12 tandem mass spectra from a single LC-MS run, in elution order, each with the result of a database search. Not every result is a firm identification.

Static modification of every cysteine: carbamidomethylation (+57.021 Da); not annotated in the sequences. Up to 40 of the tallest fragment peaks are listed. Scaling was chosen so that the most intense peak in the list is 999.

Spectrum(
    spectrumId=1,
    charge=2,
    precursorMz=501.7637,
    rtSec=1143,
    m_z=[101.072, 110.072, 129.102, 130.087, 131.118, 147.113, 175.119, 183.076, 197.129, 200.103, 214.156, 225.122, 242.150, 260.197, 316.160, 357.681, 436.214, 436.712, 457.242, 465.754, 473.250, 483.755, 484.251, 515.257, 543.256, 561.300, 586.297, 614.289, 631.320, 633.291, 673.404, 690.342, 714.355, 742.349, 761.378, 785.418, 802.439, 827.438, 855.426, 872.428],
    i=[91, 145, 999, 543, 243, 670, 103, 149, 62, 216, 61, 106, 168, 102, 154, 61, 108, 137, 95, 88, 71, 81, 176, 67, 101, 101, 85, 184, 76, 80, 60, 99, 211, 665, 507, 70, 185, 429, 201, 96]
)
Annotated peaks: 147.113 = y1 +K, 561.300 = y4 +ERE, 690.342 = y5 +E, 761.378 = y6 +A, 242.150 = b2 +LQ, 129.102 = y1-H2O, 130.087 = y1-NH3, 436.214 = y7-H2O(2+), 436.712 = y7-NH3(2+), 225.122 = b2-NH3, 214.156 = a2, 101.072 = imm. Q
Top candidate: LQAEEREK
Reliability: 0.85
Precursor mass error: -1.3 ppm; Protein match: Cingulin (CGN, Q9P2M7); Location: 1061-1068

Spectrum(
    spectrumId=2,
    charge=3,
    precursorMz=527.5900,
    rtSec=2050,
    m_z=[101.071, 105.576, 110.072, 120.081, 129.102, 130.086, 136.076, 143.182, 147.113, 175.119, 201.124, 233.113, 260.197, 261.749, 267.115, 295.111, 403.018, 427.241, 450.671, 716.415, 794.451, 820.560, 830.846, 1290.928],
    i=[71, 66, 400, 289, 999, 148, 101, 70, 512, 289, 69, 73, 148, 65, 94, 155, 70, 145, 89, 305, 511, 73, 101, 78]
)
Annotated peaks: no assignments
Top candidate: no reliable match

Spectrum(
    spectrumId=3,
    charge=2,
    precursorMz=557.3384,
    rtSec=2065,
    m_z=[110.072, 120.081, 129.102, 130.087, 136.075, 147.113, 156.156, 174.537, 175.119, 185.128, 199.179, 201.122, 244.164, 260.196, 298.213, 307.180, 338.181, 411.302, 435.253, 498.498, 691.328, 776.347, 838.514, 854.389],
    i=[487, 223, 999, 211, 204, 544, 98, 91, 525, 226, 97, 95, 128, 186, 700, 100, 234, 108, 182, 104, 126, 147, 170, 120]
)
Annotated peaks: no assignments
Top candidate: no confident match

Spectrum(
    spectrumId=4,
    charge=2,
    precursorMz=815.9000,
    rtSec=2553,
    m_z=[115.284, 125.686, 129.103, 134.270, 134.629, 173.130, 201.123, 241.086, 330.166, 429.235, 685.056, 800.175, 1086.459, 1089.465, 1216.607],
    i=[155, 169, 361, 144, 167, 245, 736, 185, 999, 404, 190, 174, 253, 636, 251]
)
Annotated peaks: 1089.465 = y10, 201.123 = b2 +SL, 330.166 = b3 +E, 429.235 = b4 +V, 173.130 = a2
Top candidate: SLEVIPEKANDETGE
Reliability: 0.80

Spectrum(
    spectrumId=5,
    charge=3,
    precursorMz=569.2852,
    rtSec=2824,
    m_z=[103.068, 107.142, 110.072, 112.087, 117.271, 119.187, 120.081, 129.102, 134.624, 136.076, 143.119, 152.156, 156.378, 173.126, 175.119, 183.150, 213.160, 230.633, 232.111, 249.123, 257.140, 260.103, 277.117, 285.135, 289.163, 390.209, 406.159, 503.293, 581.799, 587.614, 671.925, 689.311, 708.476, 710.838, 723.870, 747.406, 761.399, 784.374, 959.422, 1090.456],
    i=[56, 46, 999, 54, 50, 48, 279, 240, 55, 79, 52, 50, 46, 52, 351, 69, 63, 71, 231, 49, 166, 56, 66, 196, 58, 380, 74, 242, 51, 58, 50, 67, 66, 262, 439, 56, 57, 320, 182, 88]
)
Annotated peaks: 175.119 = y1 +R, 289.163 = y3 +GG, 390.209 = y4 +T, 503.293 = y5 +I, 747.406 = y7 +ML, 723.870 = y13(2+), 260.103 = b2 +CV, 959.422 = b8, 1090.456 = b9 +M, 232.111 = a2, 112.087 = imm. R-NH3
Top candidate: CVLERGEDMLITGGR
Reliability: 0.99
Precursor mass error: +3.0 ppm; Protein match: Aldehyde oxidase (AOX1, Q06278); Location: 834-848

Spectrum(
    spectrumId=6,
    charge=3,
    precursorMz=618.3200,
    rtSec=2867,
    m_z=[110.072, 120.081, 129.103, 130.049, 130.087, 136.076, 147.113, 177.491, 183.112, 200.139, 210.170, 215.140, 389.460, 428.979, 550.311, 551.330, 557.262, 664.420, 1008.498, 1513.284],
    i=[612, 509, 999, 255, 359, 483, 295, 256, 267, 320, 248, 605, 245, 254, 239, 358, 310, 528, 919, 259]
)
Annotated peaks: no assignments
Top candidate: no peptide assigned

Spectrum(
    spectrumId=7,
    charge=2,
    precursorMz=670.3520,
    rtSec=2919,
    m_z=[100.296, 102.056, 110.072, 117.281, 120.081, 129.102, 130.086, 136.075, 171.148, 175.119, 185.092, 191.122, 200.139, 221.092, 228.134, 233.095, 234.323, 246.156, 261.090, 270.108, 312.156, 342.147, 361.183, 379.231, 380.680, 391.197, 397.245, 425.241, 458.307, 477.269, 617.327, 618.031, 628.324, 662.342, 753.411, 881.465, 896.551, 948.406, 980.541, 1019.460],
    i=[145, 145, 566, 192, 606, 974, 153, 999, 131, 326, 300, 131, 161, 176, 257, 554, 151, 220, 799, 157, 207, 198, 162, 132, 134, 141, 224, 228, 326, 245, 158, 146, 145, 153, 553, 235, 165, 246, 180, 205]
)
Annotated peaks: 477.269 = y5, 753.411 = y7 +YI, 881.465 = y8 +Q, 980.541 = y9 +V, 261.090 = b2 +EM, 129.102 = y1-H2O, 130.086 = y1-NH3, 200.139 = y2-H2O, 342.147 = b3-H2O, 102.056 = a1, 233.095 = a2, 391.197 = internal-VQY, 136.075 = imm. Y
Top candidate: EMVVQYISATAK
Reliability: 0.90
Precursor mass error: +3.1 ppm; Protein match: Protein diaphanous homolog 2 (DIAPH2, O60879); Location: 137-148

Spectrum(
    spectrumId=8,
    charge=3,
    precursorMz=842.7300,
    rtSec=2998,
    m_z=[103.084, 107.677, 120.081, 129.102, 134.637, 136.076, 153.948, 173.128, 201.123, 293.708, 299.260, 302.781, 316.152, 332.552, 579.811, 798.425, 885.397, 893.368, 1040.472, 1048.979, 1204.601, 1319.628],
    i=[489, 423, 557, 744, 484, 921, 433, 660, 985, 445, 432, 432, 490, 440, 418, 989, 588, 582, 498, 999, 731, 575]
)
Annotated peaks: no assignments
Top candidate: unidentified

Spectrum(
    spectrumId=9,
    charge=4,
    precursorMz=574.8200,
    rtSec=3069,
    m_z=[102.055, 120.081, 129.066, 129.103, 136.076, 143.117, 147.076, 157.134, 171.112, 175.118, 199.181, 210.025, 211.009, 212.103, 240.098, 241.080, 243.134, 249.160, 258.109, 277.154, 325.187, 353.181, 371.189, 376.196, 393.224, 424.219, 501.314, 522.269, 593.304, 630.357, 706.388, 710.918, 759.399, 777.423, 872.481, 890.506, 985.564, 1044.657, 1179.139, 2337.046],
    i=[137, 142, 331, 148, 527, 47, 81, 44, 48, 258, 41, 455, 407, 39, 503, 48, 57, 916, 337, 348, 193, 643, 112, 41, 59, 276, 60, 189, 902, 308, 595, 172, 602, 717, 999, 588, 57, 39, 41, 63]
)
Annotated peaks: no assignments
Top candidate: unknown

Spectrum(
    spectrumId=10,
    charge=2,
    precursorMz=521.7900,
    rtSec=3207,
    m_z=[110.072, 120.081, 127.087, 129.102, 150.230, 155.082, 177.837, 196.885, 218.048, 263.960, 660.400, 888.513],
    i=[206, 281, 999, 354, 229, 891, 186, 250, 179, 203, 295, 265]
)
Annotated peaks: 660.400 = y6, 888.513 = y8 +LD, 155.082 = b2 +GP, 129.102 = y1-H2O, 127.087 = a2
Top candidate: GPLDLIETGK
Reliability: 0.45

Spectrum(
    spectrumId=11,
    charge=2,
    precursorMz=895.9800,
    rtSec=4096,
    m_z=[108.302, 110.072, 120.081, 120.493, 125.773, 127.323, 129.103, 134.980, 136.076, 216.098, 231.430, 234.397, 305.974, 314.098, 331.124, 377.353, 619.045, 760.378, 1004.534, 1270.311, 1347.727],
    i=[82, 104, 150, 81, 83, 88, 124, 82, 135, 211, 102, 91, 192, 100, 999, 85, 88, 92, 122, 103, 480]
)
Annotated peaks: 1347.727 = y12, 216.098 = b2 +SQ, 331.124 = b3 +D, 129.103 = y1-H2O, 314.098 = b3-NH3, 120.081 = imm. F
Top candidate: SQDIPFVSTDIINTLK
Reliability: 0.60

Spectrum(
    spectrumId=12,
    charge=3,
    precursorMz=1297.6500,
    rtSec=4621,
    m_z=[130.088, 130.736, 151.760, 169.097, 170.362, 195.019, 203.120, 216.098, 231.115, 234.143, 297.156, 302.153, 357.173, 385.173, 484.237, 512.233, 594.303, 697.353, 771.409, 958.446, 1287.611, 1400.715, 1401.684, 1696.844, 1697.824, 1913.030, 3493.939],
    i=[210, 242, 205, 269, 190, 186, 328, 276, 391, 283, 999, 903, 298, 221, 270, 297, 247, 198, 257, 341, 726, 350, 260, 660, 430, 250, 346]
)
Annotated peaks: no assignments
Top candidate: unknown

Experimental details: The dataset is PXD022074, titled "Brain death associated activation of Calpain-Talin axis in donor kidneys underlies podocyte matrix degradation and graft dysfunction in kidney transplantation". Species of origin: Homo sapiens. Recorded for this sample: run type: fraction series; material: kidney cortex biopsy, pooled; fraction: gel slice 06. The peptides result from digestion with trypsin. Analysis was carried out on Q Exactive HF.